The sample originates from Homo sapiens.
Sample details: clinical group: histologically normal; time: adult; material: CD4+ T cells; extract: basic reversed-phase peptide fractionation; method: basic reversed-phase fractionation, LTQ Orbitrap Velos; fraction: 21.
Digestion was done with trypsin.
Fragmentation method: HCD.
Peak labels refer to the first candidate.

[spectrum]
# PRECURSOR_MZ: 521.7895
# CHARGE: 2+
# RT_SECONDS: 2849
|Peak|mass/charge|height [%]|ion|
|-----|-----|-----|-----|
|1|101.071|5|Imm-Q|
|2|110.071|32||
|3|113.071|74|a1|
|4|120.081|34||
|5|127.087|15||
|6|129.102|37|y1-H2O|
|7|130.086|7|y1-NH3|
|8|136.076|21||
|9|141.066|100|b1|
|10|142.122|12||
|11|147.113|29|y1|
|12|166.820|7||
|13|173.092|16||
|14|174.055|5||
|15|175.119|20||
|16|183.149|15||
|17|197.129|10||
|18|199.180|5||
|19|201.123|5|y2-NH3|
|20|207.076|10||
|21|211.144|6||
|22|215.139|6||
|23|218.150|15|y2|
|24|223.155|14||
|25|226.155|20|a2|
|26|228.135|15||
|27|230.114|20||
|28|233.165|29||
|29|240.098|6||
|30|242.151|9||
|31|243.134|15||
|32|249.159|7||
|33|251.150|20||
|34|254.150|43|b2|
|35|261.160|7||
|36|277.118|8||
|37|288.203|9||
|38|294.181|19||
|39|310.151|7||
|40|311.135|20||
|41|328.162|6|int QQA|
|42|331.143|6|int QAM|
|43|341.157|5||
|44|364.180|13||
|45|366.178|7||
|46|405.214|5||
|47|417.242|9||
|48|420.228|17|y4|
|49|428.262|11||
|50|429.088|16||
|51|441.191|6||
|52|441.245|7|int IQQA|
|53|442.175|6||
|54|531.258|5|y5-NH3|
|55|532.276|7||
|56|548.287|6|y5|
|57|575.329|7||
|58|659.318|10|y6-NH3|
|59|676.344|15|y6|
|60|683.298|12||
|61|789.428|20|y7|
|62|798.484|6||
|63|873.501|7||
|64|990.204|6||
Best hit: [Carbamyl]-PLIQQAMAK (confident, 99%)
Mods: carbamylation on the N-terminus | Elemental formula: C45H79N13O13S | Calculated monoisotopic mass: 1041.5641 Da | Matched intensity: 44% | Cleavages seen: 7 of 8 | Source protein: Pre-mRNA-processing-splicing factor 8 (PRPF8, Q6P2Q9) | Organism: Homo sapiens | Precursor neutral mass: 1041.564 Da